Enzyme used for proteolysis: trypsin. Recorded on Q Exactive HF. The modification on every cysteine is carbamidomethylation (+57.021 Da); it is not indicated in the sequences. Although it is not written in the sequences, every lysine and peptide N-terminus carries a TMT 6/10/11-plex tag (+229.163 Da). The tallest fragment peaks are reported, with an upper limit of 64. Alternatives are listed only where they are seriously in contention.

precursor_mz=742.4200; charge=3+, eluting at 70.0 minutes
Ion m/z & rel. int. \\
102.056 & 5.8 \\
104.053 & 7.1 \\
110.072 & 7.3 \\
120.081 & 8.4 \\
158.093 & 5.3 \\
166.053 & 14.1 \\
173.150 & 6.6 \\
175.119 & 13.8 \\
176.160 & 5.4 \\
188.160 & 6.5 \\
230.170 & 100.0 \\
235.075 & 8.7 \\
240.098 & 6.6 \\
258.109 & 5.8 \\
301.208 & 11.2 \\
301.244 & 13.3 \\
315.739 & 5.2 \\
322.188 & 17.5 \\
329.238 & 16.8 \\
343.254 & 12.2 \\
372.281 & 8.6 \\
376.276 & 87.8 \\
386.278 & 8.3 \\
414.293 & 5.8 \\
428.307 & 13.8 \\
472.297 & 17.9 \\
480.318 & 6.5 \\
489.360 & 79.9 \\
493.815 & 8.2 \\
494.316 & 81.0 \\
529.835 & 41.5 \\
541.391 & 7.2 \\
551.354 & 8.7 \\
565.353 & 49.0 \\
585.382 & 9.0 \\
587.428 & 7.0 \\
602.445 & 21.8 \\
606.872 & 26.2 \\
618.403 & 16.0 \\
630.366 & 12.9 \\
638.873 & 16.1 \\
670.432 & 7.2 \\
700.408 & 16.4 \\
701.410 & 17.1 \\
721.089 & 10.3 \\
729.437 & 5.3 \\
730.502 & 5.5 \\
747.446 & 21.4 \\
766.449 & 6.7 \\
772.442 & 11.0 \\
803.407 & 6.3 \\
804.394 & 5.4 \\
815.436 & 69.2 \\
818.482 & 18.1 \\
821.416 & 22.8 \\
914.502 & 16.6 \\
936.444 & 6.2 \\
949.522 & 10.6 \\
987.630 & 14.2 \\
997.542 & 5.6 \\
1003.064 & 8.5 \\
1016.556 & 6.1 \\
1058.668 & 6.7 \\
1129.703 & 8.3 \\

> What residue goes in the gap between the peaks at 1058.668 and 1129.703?
The residue matching the gap of 71.035 is alanine (A), residue mass 71.037.

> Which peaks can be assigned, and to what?
376.276 [y1 +K], 489.360 [y2 +L], 618.403 [y3 +E], 747.446 [y4 +E], 818.482 [y5 +A], 949.522 [y6 +M], 587.428 [b1 +K], 386.278 [b3²⁺ +AI], 987.630 [b5 +TD], 494.316 [b5²⁺], 1058.668 [b6 +A], 529.835 [b6²⁺], 1129.703 [b7 +A], 565.353 [b7²⁺], 638.873 [b8²⁺ +M[Oxidation]], 729.437 [y4-H2O], 721.089 [precursor-CH4SO³⁺], 258.109 [int(DAA)], 102.056 [E immonium], 104.053 [M immonium], 230.170 [cleaved tag]

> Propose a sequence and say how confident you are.
KAITDAAM[Oxidation]MAEELK
Confidence: fairly high, 90%
Likely co-fragmented peptide: LELDDVTSNM[Oxidation]EQIIK (3+), giving 472.297 [b2], 585.382 [b3], 602.445 [y3], 700.408 [b4], 730.502 [y4], 815.436 [b5], 914.502 [b6]